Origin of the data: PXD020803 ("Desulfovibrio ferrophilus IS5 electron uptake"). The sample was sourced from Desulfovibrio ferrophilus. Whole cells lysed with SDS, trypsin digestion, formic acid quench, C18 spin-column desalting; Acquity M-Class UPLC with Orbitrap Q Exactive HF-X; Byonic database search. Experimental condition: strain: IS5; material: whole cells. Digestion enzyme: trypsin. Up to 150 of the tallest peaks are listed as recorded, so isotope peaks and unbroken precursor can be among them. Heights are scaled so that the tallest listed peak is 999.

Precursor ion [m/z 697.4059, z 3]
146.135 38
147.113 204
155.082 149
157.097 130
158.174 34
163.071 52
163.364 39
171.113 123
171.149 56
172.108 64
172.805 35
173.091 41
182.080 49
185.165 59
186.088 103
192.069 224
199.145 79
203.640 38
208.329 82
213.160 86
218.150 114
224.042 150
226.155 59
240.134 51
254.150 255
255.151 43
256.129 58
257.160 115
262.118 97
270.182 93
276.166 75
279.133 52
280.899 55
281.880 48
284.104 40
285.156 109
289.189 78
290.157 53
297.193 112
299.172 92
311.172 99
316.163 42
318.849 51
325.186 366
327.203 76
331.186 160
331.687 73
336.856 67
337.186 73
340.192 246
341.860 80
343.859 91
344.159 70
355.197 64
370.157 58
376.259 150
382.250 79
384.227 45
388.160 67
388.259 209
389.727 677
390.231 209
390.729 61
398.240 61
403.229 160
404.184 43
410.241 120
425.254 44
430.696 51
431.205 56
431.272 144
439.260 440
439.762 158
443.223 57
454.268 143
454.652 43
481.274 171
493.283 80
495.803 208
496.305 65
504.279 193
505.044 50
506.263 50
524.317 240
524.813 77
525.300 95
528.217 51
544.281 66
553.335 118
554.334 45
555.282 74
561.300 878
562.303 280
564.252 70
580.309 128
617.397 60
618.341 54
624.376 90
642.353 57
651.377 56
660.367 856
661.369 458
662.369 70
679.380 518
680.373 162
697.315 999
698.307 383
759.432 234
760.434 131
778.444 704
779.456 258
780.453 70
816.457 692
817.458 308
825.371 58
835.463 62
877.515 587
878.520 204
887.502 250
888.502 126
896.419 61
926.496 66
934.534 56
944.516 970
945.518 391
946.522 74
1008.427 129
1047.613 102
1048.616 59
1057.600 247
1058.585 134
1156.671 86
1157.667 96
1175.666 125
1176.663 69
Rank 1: GVPGVAPASVVVLGAGVVGTNAAK (high, 99%)
PTMs: none | Chemical formula: C93H160N26O28 | Error: +3.0 ppm | Backbone bonds with an ion: 19 of 23 | Protein match: Alanine dehydrogenase (DFE_2699, A0A2Z6B1S4) | Taxon: Desulfovibrio ferrophilus | Observed mass: 2089.196 Da | Order not fixed by the main ion series: G1-V2, P7-V10
Assigned peaks: 147.11 y(1); 218.15 y(2); 289.19 y(3); 403.23 y(4); 504.28 y(5); 561.30 y(6); 660.37 y(7); 759.43 y(8); 816.46 y(9); 887.50 y(10); 944.52 y(11); 1057.60 y(12); 1156.67 y(13); 157.10 b(2); 254.15 b(3); 311.17 b(4); 410.24 b(5); 481.27 b(6); 835.46 b(10); 934.53 b(11); 642.35 y(7)-H2O; 926.50 y(11)-H2O; 226.16 a(3); 186.09 int(GAG); 240.13 int(APA); 256.13 int(PAS); 270.18 int(VLG); 285.16 int(GAGV); 299.17 int(LGAG); 325.19 int(PGVA); 327.20 int(AGVV); 344.16 int(GTNA); 355.20 int(PASV); 454.27 int(PASVV); 553.34 int(PASVVV); 255.15 b(3)+i; 554.33 int(PASVVV)+i; 562.30 y(6)+i; 661.37 y(7)+i; 662.37 y(7)+2i; 760.43 y(8)+i; 817.46 y(9)+i; 888.50 y(10)+i; 945.52 y(11)+i; 946.52 y(11)+2i; 1157.67 y(13)+i